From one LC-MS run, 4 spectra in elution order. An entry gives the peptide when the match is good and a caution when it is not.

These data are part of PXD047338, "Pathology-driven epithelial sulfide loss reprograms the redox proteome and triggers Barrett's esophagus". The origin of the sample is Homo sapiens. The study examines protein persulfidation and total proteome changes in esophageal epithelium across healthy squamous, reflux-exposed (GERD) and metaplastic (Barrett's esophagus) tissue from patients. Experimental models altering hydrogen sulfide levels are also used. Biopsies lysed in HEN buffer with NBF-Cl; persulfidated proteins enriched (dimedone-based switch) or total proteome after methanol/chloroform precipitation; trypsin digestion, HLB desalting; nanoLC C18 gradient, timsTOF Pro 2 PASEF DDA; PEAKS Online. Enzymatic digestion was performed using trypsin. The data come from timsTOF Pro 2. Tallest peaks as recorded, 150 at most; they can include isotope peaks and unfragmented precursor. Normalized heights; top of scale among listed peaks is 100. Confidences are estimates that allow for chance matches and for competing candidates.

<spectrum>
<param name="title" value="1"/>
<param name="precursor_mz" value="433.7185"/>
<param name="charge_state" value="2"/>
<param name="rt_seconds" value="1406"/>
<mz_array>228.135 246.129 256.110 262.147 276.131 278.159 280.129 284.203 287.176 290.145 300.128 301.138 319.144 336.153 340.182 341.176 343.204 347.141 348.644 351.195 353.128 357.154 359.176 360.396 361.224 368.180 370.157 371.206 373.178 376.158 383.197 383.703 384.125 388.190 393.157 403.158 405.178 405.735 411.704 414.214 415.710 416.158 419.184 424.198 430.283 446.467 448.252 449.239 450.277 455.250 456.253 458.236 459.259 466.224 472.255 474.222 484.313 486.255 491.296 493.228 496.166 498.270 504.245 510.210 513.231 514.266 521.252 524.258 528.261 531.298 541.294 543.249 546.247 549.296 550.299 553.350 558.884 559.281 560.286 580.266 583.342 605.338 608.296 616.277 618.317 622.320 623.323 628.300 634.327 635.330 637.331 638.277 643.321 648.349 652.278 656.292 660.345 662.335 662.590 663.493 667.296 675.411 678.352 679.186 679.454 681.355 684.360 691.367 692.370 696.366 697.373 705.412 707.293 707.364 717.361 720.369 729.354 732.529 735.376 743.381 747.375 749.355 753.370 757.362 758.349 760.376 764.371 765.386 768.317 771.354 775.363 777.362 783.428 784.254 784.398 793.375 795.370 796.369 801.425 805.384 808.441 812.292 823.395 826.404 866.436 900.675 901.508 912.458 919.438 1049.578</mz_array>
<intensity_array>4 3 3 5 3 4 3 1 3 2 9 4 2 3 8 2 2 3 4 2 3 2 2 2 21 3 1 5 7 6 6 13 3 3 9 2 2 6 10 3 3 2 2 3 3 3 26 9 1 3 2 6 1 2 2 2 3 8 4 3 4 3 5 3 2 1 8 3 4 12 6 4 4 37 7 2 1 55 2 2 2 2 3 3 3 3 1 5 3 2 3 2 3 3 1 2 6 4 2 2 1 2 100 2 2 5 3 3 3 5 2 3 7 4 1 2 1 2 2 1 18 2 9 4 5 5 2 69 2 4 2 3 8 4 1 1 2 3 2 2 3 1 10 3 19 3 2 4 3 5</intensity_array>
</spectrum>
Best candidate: TS[-18.0106]FTSVSR
Estimated confidence: 0.40
Not ruled out: TSFT[-18.0106]SVSR [0.10]
Positional isomers that this scan does not fully resolve.
Explained peaks, assuming the first: {"262.147": "y2", "290.145": "a3", "300.128": "b3-H2O", "336.153": "FTS internal", "343.204": "y3-H2O", "361.224": "y3", "383.197": "y7(2+)", "405.178": "S[-18.0106]FTS internal", "419.184": "b4", "448.252": "y4", "549.296": "y5", "550.299": "y5 M+1", "678.352": "y6-H2O", "696.366": "y6", "697.373": "y6 M+1", "747.375": "y7-H2O", "765.386": "y7", "866.436": "precursor"}

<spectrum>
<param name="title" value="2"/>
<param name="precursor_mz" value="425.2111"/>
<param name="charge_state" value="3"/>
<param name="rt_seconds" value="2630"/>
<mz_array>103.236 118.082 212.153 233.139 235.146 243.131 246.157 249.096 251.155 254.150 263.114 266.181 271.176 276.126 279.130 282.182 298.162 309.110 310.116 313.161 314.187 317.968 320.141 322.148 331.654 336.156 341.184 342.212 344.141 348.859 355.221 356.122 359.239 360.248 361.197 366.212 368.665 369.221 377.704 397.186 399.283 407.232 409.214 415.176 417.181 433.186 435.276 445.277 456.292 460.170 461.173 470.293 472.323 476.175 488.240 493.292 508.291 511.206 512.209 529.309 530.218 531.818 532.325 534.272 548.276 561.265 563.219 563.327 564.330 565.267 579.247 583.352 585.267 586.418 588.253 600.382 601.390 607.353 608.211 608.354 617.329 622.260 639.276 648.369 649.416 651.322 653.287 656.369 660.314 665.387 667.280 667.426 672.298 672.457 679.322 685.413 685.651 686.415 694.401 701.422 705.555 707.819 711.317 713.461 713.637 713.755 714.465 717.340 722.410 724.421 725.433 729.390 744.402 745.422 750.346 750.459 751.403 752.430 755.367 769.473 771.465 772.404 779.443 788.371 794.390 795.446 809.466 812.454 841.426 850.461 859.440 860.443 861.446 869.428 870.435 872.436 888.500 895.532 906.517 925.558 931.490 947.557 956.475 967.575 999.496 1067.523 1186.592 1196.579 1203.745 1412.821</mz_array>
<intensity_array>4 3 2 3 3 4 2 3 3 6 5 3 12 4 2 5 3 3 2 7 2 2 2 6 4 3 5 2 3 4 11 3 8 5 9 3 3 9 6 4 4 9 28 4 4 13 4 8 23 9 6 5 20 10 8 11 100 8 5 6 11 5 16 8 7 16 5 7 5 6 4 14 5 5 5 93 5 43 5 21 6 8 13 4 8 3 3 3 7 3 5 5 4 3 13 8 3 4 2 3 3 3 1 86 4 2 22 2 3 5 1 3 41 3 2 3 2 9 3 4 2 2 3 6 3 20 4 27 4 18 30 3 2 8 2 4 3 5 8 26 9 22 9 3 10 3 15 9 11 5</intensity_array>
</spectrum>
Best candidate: SFT[-18.0106]PDHVVYAR
Estimated confidence: 0.50
Not ruled out: S[-18.0106]FTPDHVVYAR [0.35]
Positional isomers that this scan does not fully resolve.
Explained peaks, assuming the first: {"246.157": "y2", "397.186": "b4-H2O", "409.214": "y3", "508.291": "y4", "530.218": "b5", "548.276": "PDHVV internal", "607.353": "y5", "608.354": "y5 M+1", "667.280": "b6", "744.402": "y6", "841.426": "y7-H2O", "859.440": "y7", "860.443": "y7 M+1", "861.446": "y7 M+2", "956.475": "y8", "1186.592": "y10"}

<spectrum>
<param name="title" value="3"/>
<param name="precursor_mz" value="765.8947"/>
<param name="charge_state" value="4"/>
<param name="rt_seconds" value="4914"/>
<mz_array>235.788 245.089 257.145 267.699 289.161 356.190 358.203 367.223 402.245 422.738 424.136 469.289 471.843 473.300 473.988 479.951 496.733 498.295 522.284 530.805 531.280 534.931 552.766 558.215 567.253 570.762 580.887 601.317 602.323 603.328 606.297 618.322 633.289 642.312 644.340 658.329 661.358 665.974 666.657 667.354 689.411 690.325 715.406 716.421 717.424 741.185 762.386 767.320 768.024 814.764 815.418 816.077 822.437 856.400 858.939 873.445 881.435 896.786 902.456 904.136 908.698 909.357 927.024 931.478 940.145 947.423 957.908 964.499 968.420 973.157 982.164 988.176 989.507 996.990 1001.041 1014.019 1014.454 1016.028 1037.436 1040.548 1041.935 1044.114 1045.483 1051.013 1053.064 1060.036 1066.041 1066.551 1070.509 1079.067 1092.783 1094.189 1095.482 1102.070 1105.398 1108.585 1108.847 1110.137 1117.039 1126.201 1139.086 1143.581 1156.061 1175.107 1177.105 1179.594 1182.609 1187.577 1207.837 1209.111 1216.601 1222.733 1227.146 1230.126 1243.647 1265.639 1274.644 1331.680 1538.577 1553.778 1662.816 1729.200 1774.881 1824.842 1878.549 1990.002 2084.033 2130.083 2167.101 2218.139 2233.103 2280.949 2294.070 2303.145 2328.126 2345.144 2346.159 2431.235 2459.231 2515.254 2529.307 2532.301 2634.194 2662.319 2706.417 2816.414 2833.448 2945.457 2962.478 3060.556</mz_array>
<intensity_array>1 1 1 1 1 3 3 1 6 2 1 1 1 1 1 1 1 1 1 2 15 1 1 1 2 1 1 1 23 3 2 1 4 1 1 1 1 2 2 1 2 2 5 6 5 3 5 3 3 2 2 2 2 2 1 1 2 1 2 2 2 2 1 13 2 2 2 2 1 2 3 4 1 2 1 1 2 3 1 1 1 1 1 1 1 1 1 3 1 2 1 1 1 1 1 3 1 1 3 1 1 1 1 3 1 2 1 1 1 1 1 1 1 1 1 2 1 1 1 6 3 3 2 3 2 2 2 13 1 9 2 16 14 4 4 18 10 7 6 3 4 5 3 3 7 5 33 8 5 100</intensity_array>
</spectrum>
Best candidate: VQQLQISVDQHGDN[-17.0265]LKNTKSEIAELNR
Estimated confidence: 0.20
Not ruled out: VQQLQISVDQHGDNLKN[-17.0265]TKSEIAELNR [0.05]
Positional isomers that this scan does not fully resolve.
Explained peaks, assuming the first: {"257.145": "y4-H2O(2+)", "289.161": "y2", "356.190": "b3", "358.203": "y6(2+)", "402.245": "y3", "531.280": "y4", "602.323": "y5", "603.328": "y5 M+1", "658.329": "b12-H2O(2+)", "667.354": "b12(2+)", "715.406": "y6", "902.456": "y24(3+)", "931.478": "y8", "1143.581": "y10-NH3", "1230.126": "b22(2+)", "1265.639": "b23(2+)", "1274.644": "y11", "2130.083": "b19", "2328.126": "b21-H2O", "2431.235": "a22", "2459.231": "b22", "2816.414": "y25-NH3", "2833.448": "y25", "3060.556": "precursor"}

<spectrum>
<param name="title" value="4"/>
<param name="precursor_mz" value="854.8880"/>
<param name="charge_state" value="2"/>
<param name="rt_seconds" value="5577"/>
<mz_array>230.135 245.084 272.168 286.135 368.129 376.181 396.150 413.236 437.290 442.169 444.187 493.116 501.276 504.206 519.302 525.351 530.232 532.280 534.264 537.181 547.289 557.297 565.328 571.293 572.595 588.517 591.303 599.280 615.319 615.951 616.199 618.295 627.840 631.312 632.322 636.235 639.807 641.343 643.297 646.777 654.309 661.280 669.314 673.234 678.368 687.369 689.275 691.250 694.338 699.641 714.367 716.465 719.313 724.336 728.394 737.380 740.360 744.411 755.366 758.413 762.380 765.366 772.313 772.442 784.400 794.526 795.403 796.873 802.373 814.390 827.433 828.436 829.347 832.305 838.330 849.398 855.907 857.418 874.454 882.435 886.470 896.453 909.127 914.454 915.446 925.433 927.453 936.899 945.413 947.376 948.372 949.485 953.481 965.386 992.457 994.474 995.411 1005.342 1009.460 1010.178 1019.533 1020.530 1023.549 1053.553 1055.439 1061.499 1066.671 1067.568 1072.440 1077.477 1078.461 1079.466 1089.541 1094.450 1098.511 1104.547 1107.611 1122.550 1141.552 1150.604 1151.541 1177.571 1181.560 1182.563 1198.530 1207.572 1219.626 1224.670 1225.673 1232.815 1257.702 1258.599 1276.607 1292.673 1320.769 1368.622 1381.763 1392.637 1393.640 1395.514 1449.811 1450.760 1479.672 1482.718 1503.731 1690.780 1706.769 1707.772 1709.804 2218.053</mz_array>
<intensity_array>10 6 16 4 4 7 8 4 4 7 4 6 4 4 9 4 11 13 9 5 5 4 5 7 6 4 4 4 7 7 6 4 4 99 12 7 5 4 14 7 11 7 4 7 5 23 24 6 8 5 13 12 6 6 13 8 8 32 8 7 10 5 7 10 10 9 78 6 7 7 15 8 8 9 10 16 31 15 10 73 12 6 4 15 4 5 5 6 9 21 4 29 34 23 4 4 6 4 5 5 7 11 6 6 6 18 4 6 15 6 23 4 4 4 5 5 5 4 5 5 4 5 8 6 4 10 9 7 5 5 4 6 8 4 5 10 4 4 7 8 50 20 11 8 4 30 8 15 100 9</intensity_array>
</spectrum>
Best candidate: TQSDAGEFQ[+0.9840]LPFDPR
Estimated confidence: 0.15
Not ruled out: TQ[+0.9840]SDAGEFQLPFDPR [0.10]
Positional isomers that this scan does not fully resolve.
Explained peaks, assuming the first: {"272.168": "y2", "534.264": "y4", "631.312": "y5", "661.280": "a7", "689.275": "b7", "744.411": "y6", "947.376": "b9-H2O", "948.372": "b9-H2O M+1", "965.386": "b9", "1020.530": "y8", "1078.461": "b10", "1079.466": "b10 M+1", "1392.637": "y12", "1479.672": "y13"}